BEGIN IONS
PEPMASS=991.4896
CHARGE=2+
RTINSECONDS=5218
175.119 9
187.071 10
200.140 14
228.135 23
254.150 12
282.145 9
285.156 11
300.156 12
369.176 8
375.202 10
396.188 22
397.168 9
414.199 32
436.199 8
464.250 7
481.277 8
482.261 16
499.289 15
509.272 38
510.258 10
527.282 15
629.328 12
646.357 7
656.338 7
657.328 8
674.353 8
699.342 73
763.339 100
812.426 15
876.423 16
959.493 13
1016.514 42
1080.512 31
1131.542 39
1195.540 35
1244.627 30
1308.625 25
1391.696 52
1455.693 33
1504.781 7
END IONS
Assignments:
mz,ion
175.12,y1 +R
436.20,y3 +NM[Oxidation]
763.34,y6 +PTE
876.42,y7 +I
1080.51,y9 +GF
1195.54,y10 +D
1308.63,y11 +L
1455.69,y12 +F
187.07,b2 +EG
300.16,b3 +I
414.20,b4 +N
527.28,b5 +I
674.35,b6 +F
699.34,y6-CH4SO
812.43,y7-CH4SO
959.49,y8-CH4SO
1016.51,y9-CH4SO
1131.54,y10-CH4SO
1244.63,y11-CH4SO
1391.70,y12-CH4SO
1504.78,y13-CH4SO
282.15,b3-H2O
396.19,b4-H2O
397.17,b4-NH3
509.27,b5-H2O
510.26,b5-NH3
656.34,b6-H2O
657.33,b6-NH3
499.29,a5
646.36,a6
200.14,internal IN-CO
228.14,internal IN
285.16,internal GIN
375.20,internal NIF
Sequence: EGINIFLDGFIPTENM[Oxidation]R
Probability: 99%
Modified residues: oxidation on M16 | Monoisotopic mass: 1980.9615 Da | Precursor mass error: +1.6 ppm | Protein: RNAseL inhibitor-like protein, putative (EHI_156200, B1N3P0) | Residues: 314-330 | Order not fixed by the main ion series: E1-G2, G9-F10, P12-E14, N15-M16

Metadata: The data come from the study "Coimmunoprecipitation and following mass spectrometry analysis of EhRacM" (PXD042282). The sample is from Entamoeba histolytica HM-1:IMSS. Conditions of this sample: strain: HM-1:IMSS; material: trophozoites; genotype: HA-EhRacM overexpression; treatment: DSP crosslinking; medium: BIS medium; extract: anti-HA co-immunoprecipitation eluate. Digestion: trypsin. Acquisition instrument: Orbitrap Fusion Lumos.